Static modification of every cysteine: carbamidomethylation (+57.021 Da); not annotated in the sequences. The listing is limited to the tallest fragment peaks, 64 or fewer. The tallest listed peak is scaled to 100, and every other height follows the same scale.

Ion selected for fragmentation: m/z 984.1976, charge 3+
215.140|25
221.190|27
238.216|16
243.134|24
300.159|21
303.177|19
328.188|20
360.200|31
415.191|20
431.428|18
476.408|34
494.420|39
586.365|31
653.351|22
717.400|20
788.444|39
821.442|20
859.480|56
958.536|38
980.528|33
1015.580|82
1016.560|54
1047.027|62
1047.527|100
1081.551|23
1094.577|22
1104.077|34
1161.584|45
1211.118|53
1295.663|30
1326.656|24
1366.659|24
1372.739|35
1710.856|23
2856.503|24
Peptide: IDVPAKEAGVVSEIVADEIGVAAMLLGAGR
P(correct): 90%
PTMs: none
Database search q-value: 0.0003
Observed mass: 2949.571 Da
Order not fixed by the main ion series: I1-V3, P4-V10, V11-E13, I14-A16, D17-I19, A28-R30
Matched peaks: {"y3": 303.18, "b3": 328.19, "y4": 360.20, "y6": 586.37, "y7": 717.40, "y8": 788.44, "y9": 859.48, "y10": 958.54, "b10": 980.53, "y11": 1015.58, "b13": 1295.66, "y14": 1372.74}

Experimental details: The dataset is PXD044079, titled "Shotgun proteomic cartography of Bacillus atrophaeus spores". The sample derives from Bacillus atrophaeus ATCC 9372. Spore proteins briefly migrated on SDS-PAGE, excised as a single band, trypsin digested, and analysed by LC-MS/MS on a Q Exactive HF. The peptides result from digestion with trypsin. Mass spectrometer used: Q Exactive HF.